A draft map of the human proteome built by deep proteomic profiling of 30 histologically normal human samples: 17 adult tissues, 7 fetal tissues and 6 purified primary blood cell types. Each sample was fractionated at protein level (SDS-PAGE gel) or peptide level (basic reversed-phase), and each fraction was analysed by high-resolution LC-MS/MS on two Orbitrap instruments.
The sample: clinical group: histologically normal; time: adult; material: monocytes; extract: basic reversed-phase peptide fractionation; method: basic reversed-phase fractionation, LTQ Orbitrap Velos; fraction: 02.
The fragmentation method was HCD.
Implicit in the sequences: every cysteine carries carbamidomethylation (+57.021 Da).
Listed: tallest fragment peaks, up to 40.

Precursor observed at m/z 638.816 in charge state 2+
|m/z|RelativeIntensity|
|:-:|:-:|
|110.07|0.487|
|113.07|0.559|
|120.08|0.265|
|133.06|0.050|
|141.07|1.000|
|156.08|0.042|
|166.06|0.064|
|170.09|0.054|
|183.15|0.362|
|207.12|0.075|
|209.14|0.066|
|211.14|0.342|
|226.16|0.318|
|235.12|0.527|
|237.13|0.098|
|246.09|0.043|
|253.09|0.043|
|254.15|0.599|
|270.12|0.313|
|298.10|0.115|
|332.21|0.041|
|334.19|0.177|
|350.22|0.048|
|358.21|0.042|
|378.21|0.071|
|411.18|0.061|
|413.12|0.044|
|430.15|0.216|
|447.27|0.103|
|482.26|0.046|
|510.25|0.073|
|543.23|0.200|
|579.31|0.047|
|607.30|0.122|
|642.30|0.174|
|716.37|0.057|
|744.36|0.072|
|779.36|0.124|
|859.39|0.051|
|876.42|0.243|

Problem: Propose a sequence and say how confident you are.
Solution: (carb)-PLFPHVLCHN
Match probability: 0.99

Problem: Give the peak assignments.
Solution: 141.07: b1 | 254.15: b2 | 113.07: a1 | 235.12: internal PH | 110.07: imm. H | 226.16: a2 | 270.12: y2 | 120.08: imm. F | 876.42: y7 | 430.15: y3 | 543.23: y4 | 334.19: internal PHV | 642.30: y5 | 779.36: y6 | 607.30: internal PHVLC | 298.10: internal CH | 447.27: internal PHVL | 237.13: internal HV | 207.12: internal PH-CO | 510.25: internal HVLC | 744.36: internal PHVLCH | 209.14: internal HV-CO | 411.18: internal LCH | 859.39: y7-NH3 | 133.06: y1 | 350.22: internal HVL | 413.12: y3-NH3 | 253.09: y2-NH3 | 358.21: internal LFP